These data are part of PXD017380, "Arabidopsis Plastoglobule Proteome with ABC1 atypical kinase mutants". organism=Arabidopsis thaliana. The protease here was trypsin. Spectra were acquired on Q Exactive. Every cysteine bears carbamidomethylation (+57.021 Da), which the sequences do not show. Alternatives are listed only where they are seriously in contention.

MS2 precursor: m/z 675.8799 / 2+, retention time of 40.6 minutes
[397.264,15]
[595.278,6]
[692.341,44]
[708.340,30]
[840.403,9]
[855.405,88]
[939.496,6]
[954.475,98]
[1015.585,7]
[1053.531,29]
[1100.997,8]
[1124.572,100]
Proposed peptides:
1) LIAVVFP(ox)SFGER (65%)
2) anything else (35%)
Precursor neutral mass: 1349.745 Da
Interpreted peaks:
- 595.278: y5
- 708.340: y6
- 855.405: y7
- 954.475: y8
- 1053.531: y9
- 1124.572: y10